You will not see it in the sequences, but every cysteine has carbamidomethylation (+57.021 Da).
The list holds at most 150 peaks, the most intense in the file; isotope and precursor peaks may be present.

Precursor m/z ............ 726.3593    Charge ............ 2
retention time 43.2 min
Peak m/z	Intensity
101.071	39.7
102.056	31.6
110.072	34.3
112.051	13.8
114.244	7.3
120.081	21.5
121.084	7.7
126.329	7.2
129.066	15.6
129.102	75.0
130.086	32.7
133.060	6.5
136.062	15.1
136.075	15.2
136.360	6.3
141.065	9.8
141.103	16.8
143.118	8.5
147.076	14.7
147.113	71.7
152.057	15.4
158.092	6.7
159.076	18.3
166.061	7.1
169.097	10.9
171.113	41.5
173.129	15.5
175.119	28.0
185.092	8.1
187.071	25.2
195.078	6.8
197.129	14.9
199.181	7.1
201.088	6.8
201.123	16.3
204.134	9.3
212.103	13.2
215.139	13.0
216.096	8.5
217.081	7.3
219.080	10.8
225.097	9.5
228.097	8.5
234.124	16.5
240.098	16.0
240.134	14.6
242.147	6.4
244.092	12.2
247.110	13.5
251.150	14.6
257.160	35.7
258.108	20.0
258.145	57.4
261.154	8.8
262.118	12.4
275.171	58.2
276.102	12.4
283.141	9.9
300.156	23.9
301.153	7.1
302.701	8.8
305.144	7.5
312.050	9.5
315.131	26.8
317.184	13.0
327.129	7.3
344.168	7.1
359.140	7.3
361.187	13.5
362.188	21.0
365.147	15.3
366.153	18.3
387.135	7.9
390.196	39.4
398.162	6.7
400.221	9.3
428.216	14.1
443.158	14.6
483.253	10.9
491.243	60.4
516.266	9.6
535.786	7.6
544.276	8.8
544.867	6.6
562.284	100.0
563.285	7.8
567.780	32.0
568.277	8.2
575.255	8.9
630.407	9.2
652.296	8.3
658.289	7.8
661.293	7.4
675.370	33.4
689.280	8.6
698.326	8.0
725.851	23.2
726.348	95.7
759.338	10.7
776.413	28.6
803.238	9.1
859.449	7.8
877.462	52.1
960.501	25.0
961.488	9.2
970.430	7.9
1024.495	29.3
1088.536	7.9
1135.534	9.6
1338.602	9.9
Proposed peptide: IGEQM[Oxidation]TTIATDQK, probability 99%
Formula: C59H102N16O24S
Monoisotopic mass: 1450.6974 Da
Share of listed intensity explained: 58%
Protein: Proteasome subunit beta type-3 (pbs-3, Q23237)
Position in protein: 28-40
Observed mass: 1450.704 Da
Residues the ladder does not order: none
Ions assigned: 147.113 (y_1), 275.171 (y_2), 390.196 (y_3), 491.243 (y_4), 562.284 (y_5), 675.370 (y_6), 776.413 (y_7), 877.462 (y_8), 1024.495 (y_9), 1338.602 (y_12), 171.113 (b_2), 300.156 (b_3), 428.216 (b_4), 575.255 (b_5), 129.102 (y_1-H2O), 130.086 (y_1-NH3), 257.160 (y_2-H2O), 258.145 (y_2-NH3), 544.276 (y_5-H2O), 859.449 (y_8-H2O), 960.501 (y_9-CH4SO), 1135.534 (y_10-NH3), 567.780 (y_10-H2O(2+)), 661.293 (y_12-NH3(2+)), 658.289 (b_6-H2O), 759.338 (b_7-H2O), 143.118 (a_2), 400.221 (a_4), 159.076 (int(GE-CO)), 187.071 (int(GE)), 197.129 (int(TI-H2O)), 215.139 (int(TI)), 216.096 (int(DQ-CO)), 217.081 (int(TD)), 240.098 (int(EQ-H2O)), 244.092 (int(DQ)), 258.108 (int(EQ)), 276.102 (int(QM[Oxidation])), 315.131 (int(GEQ)), 101.071 (Q immonium), 102.056 (E immonium), 563.285 (y_5 13C), 568.277 (y_10-H2O(2+) 13C)

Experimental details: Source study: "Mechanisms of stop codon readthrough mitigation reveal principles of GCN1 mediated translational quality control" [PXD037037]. The study's record names Caenorhabditis elegans and Homo sapiens. Protein cleavage by trypsin. Tandem mass spectra were obtained on Q Exactive HF by means of HCD fragmentation.